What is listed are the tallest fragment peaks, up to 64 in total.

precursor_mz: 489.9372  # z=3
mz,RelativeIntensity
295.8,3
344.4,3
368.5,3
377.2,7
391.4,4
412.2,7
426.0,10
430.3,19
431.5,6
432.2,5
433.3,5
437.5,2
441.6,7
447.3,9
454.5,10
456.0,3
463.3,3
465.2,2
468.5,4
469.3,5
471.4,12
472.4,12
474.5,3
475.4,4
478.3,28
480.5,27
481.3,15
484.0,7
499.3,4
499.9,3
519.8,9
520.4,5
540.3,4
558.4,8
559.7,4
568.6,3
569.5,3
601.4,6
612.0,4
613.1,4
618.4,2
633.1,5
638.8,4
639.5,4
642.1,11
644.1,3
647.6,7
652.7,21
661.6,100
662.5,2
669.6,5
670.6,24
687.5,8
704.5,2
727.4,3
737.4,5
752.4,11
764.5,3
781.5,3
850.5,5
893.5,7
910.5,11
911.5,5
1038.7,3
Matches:
* (cam)-KREFYEKPSVK, probability 75%
* K(cam)REFYEKPSVK, probability 5%
Protein match: Small ribosomal subunit protein bS21 (rpsU, A6QHB8); Location: 34-44; Species: Staphylococcus aureus
Interpreted peaks, taking the likeliest candidate: 344.4 y6(2+); 426.0 y7(2+); 430.3 y4; 471.4 b3; 499.3 y8(2+); 519.8 b7(2+); 558.4 y5; 601.4 b4-NH3; 618.4 b4; 642.1 y10(2+); 652.7 b10-H2O(2+); 661.6 b10(2+); 687.5 y6; 781.5 b5; 850.5 y7; 910.5 b6; 911.5 b6 13C; 1038.7 b7

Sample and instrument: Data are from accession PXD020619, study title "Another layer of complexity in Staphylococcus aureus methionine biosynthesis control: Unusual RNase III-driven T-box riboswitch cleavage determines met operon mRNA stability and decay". The sample was obtained from Staphylococcus aureus subsp. aureus str. Newman. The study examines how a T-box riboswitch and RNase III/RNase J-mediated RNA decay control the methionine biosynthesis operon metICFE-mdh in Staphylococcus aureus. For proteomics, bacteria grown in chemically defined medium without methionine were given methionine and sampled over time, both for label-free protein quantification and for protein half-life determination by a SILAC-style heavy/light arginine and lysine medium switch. Conditions of this sample: strain: Newman; material: cells; medium: chemically defined medium without methionine; treatment: methionine addition after methionine deprivation; dose: 10 mM methionine; time: 60 min after methionine addition; method: Orbitrap Elite, label-free. Proteins were subjected to digestion with trypsin. The peptide ions were fragmented by CID. MS2 resolution: low (0.5 m/z tolerance).